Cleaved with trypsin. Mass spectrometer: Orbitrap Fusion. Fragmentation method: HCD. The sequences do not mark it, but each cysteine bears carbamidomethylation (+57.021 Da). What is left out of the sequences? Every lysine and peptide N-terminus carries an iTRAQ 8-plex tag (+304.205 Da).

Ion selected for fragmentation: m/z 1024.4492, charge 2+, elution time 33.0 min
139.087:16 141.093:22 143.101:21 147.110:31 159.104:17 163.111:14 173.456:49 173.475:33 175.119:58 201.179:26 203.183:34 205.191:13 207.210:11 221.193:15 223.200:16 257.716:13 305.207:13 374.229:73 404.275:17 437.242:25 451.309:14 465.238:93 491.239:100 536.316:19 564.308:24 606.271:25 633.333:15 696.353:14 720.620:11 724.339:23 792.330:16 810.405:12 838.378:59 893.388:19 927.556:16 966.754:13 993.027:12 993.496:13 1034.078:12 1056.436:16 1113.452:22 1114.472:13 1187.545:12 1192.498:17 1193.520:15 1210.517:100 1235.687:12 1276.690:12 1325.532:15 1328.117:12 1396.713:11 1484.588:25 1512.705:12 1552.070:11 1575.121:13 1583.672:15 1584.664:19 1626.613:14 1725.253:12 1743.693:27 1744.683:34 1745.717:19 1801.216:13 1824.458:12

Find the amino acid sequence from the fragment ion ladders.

The precursor sits at m/z 1024.4492 with charge 2+, so the neutral mass is 2046.884 Da.

Start at 19.018 (water plus a proton) and follow the y series from the C-terminus:
y1 175.119: +156.101 = R
y? 491.239: +316.120 = a gap that could be C(+57.02) + R
y? 606.271: +115.032 = D
y? 792.330: +186.059 = a gap that could be A + D, or E + G
y? 893.388: +101.058 = T
y? 1056.436: +163.048 = Y
y? 1113.452: +57.016 = G
y? 1210.517: +97.065 = P
y? 1484.588: +274.071 = a gap that could be C(+57.02) + N
y? 1583.672: +99.084 = V
MH+ exceeds the last y ion by 464.22, corresponding to C(+57.02) with the terminal +304.21

The b series goes from the N-terminus, and its starting value is a proton (1.007):
b1 465.238: +464.231 = C(+57.02) with the terminal +304.21
b2 564.308: +99.070 = V
b3 724.339: +160.031 = C(+57.02)
b4 838.378: +114.039 = N

The steps fix CVCNPGYT{186.059}D{316.120}R, where a mass stands for residues that they leave open.

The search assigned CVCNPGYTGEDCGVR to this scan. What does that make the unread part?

GE accounts for the 186.059 gap (calc. 186.064).
C(+57.02)GV accounts for the 316.120 gap (calc. 316.121).
The whole peptide comes to 2046.886 Da, against 2046.884 measured.

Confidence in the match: 0.99
Matched peaks:
175.12 y(1)
491.24 y(4)
606.27 y(5)
792.33 y(7)
893.39 y(8)
1056.44 y(9)
1113.45 y(10)
1210.52 y(11)
1484.59 y(13)
1583.67 y(14)
465.24 b(1)
564.31 b(2)
724.34 b(3)
838.38 b(4)
1192.50 y(11)-H2O
437.24 a(1)
536.32 a(2)
696.35 a(3)
1584.66 y(14) 13C